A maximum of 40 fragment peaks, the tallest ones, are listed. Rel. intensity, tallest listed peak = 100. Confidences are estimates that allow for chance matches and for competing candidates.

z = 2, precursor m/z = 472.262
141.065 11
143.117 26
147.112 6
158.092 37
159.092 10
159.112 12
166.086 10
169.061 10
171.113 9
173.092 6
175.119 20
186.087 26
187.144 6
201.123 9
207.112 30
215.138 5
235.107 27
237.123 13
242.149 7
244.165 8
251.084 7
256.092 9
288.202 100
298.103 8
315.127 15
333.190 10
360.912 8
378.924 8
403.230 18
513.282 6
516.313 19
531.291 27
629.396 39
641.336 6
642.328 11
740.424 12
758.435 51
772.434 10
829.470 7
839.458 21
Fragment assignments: {"288.202": "y2", "758.435": "y6", "629.396": "y5", "158.092": "a2", "186.087": "b2", "175.119": "y1", "516.313": "y4", "403.230": "y3", "315.127": "b3", "740.424": "y6-H2O", "169.061": "b2-NH3", "298.103": "b3-NH3", "829.470": "y7"}
Top hit: NAELIDLR
Estimated probability: 99%
Modified residues: none
Molecular formula: C40H70N12O14
Theoretical neutral mass: 942.5134 Da
Share of listed intensity explained: 53%
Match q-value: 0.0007
Protein's organism: Rattus norvegicus
Neutral mass: 942.509 Da
Residues whose order the peaks leave open: none

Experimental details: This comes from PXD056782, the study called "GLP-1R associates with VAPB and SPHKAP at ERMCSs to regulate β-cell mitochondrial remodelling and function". In terms of species, the sample is from Rattus norvegicus. Proteins were digested with trypsin. MS2 spectra: HCD, acquired on Q Exactive.